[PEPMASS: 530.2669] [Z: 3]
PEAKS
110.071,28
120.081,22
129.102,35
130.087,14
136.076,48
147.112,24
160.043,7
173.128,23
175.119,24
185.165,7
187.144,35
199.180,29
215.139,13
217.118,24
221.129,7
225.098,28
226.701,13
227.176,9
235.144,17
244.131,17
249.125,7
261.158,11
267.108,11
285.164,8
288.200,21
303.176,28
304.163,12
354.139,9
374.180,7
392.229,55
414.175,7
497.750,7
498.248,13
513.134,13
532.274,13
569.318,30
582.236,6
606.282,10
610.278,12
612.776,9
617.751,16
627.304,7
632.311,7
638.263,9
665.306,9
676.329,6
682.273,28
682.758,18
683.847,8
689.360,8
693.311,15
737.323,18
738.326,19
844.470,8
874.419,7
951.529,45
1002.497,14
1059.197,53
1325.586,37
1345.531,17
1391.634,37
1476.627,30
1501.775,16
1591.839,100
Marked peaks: 147.11 is y1 +K | 951.53 is y8 | 1501.78 is y12 | 225.10 is b2 +SH | 354.14 is b3 +E | 638.26 is b5 +FH | 665.31 is b11^2 | 129.10 is y1-H2O | 130.09 is y1-NH3 | 110.07 is imm(H) | 120.08 is imm(F)
Matches:
1. SHEFHPESHLQIK	99%
Elemental formula: C71H105N21O21 | Theoretical neutral mass: 1587.7794 Da | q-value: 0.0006 | Order not fixed by the main ion series: F4-H5, P6-Q11

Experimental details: Species of origin: Homo sapiens. Protease used: trypsin. Instrument used: Orbitrap Exploris 480. Fragment m/z values are singly charged equivalents where a charge could be assigned, and as recorded otherwise.